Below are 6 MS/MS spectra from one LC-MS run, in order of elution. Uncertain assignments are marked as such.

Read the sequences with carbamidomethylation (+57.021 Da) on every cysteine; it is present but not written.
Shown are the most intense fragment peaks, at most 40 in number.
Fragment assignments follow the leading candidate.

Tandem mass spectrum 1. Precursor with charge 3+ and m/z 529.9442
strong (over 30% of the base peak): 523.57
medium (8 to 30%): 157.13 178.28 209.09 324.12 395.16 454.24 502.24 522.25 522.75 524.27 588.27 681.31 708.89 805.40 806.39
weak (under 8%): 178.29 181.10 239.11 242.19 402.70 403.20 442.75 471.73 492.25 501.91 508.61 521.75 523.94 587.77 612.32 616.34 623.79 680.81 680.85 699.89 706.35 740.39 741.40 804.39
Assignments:
  612.32 y11²⁺
  680.85 y12²⁺
  454.24 y12³⁺
  492.25 y13³⁺
  502.24 b9-H2O²⁺
  508.61 precursor-CH4SO³⁺
  523.94 precursor-H2O³⁺
  524.27 precursor-NH3³⁺
Hits:
#1 LNHSATHLM[+15.9949]HAALR: 60%

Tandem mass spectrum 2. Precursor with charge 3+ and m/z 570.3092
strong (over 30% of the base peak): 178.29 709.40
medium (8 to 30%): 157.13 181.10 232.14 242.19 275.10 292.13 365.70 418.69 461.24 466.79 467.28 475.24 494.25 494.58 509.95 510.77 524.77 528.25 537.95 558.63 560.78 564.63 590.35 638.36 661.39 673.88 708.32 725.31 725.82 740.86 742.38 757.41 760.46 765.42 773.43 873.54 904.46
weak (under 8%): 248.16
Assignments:
  248.16 y2
  590.35 y6
  661.39 y7
  760.46 y8
  873.54 y9
  638.36 y12²⁺
  673.88 y13²⁺
  709.40 y14²⁺
  773.43 y15²⁺
  292.13 b2
  708.32 b6
  418.69 b7²⁺
  475.24 b8²⁺
  524.77 b9²⁺
  275.10 b2-NH3
  564.63 precursor-NH3³⁺
Hits:
#1 YQAAHHQLVASALATK: 99%

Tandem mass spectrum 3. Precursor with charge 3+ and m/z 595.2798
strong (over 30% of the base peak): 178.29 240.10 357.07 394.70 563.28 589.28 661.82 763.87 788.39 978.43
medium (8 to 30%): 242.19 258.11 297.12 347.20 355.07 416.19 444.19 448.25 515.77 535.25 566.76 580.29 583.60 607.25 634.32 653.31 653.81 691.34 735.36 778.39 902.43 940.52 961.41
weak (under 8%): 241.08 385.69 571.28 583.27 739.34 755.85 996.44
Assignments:
  347.20 y3
  448.25 y4
  563.28 y5
  634.32 y6
  691.34 y7
  788.39 y8
  394.70 y8²⁺
  902.43 y9
  515.77 y10²⁺
  580.29 y11²⁺
  661.82 y12²⁺
  735.36 y13²⁺
  763.87 y14²⁺
  258.11 b2
  996.44 b8
  385.69 y8-H2O²⁺
  571.28 y11-H2O²⁺
  653.31 y12-NH3²⁺
  240.10 b2-H2O
  241.08 b2-NH3
  297.12 b3-H2O
  444.19 b4-H2O
  607.25 b5-H2O
  978.43 b8-H2O
  566.76 b10-H2O²⁺
  589.28 precursor-H2O³⁺
  535.25 int. YEKN
  653.81 y12-NH3²⁺ iso1
Hits:
#1 EQGFYEKNPGADTATR: 99%

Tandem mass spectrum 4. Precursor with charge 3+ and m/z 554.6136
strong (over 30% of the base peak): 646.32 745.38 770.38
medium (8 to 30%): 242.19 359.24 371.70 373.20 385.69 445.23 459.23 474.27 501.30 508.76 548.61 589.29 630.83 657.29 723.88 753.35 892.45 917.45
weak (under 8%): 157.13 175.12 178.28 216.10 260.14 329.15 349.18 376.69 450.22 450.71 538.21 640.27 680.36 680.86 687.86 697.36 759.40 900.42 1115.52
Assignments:
  175.12 y1
  359.24 y3
  474.27 y4
  589.29 y5
  646.32 y6
  745.38 y7
  373.20 y7²⁺
  892.45 y8
  657.29 b5
  329.15 b5²⁺
  770.38 b6
  385.69 b6²⁺
  917.45 b7
  459.23 b7²⁺
  508.76 b8²⁺
  640.27 b5-NH3
  753.35 b6-NH3
  376.69 b6-H2O²⁺
  900.42 b7-NH3
  450.22 b7-H2O²⁺
  450.71 b7-NH3²⁺
  548.61 precursor-H2O³⁺
Hits:
#1 QERDQLFVGDDAIR: 99%

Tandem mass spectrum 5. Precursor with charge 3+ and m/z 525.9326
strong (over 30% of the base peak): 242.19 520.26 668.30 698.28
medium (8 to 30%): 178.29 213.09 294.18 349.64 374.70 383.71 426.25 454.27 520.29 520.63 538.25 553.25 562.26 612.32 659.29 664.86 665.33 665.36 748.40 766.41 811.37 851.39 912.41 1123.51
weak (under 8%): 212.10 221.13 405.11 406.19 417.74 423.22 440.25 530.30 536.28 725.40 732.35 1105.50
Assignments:
  536.28 y4
  665.33 y5
  851.39 y7
  612.32 b5
  725.40 b6
  520.26 precursor-NH3³⁺
Hits:
#1 M[+15.9949]IHTLLGEENFQK: 90%

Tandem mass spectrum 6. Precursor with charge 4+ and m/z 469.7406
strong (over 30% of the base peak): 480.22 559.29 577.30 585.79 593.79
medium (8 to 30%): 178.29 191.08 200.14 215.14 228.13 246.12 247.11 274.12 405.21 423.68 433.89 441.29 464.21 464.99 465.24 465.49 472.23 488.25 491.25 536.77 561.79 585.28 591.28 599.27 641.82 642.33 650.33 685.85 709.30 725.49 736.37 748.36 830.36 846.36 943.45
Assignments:
  709.30 y5
  846.36 y6
  423.68 y6²⁺
  480.22 y7²⁺
  536.77 y8²⁺
  593.79 y9²⁺
  650.33 y10²⁺
  433.89 y10³⁺
  685.85 y11²⁺
  736.37 y12²⁺
  491.25 y12³⁺
  405.21 b3
  577.30 b5
  561.79 y9-CH4SO²⁺
  585.28 y9-NH3²⁺
  641.82 y10-NH3²⁺
  274.12 b2-H2O
  488.25 b4-H2O
  559.29 b5-H2O
  465.24 precursor-H2O⁴⁺
  465.49 precursor-NH3⁴⁺
  200.14 int. LN-CO
  215.14 int. IT
  228.13 int. LN
Hits:
#1 QYITALNIIHYM[+15.9949]HDK: 99%

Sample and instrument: Species: Escherichia coli. Conditions of this sample: fraction: peptide SEC fraction 11. Proteolysis was carried out with trypsin. The instrument was Orbitrap Fusion Lumos.